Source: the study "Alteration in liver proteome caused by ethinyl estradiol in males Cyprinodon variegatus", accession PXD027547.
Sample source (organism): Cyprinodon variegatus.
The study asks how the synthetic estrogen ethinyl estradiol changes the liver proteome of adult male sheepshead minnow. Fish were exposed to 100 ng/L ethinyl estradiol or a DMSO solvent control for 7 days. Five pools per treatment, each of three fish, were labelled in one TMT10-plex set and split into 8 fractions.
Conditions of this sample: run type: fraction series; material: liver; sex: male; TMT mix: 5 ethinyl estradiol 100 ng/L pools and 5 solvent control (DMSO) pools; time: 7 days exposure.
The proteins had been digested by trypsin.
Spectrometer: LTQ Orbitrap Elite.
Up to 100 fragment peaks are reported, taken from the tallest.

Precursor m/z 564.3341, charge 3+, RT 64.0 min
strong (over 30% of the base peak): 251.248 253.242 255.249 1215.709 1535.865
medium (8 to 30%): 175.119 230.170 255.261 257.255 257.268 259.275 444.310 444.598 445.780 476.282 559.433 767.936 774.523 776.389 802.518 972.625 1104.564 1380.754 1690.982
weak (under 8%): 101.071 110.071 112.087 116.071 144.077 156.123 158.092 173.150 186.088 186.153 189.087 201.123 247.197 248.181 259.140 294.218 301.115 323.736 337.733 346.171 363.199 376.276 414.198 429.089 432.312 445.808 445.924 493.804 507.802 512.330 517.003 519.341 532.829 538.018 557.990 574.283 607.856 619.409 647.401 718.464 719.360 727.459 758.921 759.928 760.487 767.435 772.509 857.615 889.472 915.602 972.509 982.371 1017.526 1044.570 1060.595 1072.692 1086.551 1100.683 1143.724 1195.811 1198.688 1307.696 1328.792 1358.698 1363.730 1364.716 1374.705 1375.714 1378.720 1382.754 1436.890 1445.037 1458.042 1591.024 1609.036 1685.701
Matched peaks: 175.12 y1 +R | 363.20 y3 +ST | 476.28 y4 +I | 776.39 y7 +GQD | 889.47 y8 +L | 1017.53 y9 +Q | 1104.56 y10 +S | 294.22 b1++ +(+229.16)-K(+229.16) | 337.73 b2++ +S | 802.52 b3 +Q | 915.60 b4 +L | 972.63 b5 +G | 1100.68 b6 +Q | 1215.71 b7 +D | 1328.79 b8 +I | 158.09 y1-NH3 | 259.14 y2-NH3 | 346.17 y3-NH3 | 574.28 y5-NH3 | 1086.55 y10-H2O | 1198.69 b7-NH3 | 559.43 a1 | 774.52 a3 | 1072.69 a6 | 1690.98 parent | 301.12 int. GQD | 414.20 int. LGQD | 101.07 immonium Q | 112.09 immonium R-NH3 | 230.17 whole tag
Candidate: (+229.16)-K(+229.16)SQLGQDISTR
Confidence: 0.99
Mods: a TMT 6/10/11-plex tag on the N-terminus and a TMT 6/10/11-plex tag on K1
Precursor mass error: +1.5 ppm
Backbone bonds with an ion: 9 of 10
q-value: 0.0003
Protein match: Apolipoprotein A-I-like (A0A3Q2G1M8)
Protein positions: 56-66
Residues the ladder does not order: S9-T10